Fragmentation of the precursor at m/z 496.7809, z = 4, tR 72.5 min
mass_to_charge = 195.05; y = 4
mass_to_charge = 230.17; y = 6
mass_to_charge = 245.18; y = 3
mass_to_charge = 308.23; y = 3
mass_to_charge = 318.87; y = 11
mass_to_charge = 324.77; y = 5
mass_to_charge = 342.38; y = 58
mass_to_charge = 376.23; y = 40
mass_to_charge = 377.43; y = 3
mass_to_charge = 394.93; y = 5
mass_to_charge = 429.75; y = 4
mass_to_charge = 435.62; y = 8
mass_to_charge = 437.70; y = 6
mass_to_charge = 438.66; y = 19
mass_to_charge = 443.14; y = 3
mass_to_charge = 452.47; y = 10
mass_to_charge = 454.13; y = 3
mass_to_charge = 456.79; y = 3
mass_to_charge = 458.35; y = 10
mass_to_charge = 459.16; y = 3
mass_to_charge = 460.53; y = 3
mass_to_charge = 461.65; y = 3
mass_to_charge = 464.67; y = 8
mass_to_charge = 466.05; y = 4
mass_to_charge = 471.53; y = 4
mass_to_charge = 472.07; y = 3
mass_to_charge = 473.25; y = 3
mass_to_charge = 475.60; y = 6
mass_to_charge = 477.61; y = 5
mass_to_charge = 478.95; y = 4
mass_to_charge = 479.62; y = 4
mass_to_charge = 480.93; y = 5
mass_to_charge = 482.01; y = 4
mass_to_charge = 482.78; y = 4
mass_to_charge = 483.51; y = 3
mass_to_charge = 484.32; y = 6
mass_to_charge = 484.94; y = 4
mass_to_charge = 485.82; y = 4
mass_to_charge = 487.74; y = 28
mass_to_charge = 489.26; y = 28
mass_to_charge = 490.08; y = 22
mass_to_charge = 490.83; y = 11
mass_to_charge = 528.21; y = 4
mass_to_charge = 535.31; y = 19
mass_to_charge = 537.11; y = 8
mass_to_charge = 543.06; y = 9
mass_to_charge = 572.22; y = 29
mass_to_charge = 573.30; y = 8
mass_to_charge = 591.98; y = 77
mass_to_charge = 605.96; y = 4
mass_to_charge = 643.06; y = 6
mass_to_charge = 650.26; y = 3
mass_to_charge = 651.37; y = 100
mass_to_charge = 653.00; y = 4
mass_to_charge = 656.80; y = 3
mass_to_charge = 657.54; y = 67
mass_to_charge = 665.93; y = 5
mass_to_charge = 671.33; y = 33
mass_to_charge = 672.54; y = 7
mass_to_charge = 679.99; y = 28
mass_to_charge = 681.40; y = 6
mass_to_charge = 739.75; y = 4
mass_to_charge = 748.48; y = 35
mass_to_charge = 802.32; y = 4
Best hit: [+229.1629]-LDNVMLDRDGHIK[+229.1629]
Confidence: high, 99%
Mods: a TMT 6/10/11-plex tag on the N-terminus and a TMT 6/10/11-plex tag on K13; Formula: C80[13C]8H148N22[15N]2O25S; Monoisotopic mass: 1983.0977 Da; Precursor mass error: -1.6 ppm; Cleavages seen: 9 of 12; Protein match: Protein kinase C delta type (Prkcd, P28867); Neutral mass: 1983.094 Da; Stretches of unproven order: L1-N3, R8-D9
Marked peaks: 318.87: y6 3+ | 342.38: y4 2+ | 376.23: y1 | 438.66: y9 3+ | 458.35: b6 2+ or b2 | 489.26: y2 | 535.31: y7 2+ | 537.11: b12 3+ | 572.22: b3 | 573.30: b3 iso1 | 591.98: y8 2+ | 651.37: b9 2+ | 657.54: y9 2+ | 671.33: b4 | 679.99: b10 2+ | 748.48: b11 2+ | 802.32: b5

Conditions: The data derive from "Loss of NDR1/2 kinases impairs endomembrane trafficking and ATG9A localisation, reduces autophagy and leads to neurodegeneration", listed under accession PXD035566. The material is from Mus musculus. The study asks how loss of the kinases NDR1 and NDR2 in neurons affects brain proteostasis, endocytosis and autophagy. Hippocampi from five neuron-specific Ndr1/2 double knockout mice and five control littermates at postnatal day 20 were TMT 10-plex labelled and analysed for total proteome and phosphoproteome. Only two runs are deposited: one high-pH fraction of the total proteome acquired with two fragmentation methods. Sample conditions: strain: C57BL/6J background; material: hippocampus; time: postnatal day 20; extract: total proteome (phospho-enrichment flow-through), high-pH reversed-phase fraction; tmt mix: 5 control and 5 Ndr1/2 double knockout hippocampi; fraction: high-pH fraction 4. Protein cleavage by trypsin. Instrument: Orbitrap Eclipse (fragmentation by CID). Expect fragment mass errors of up to 0.5 m/z.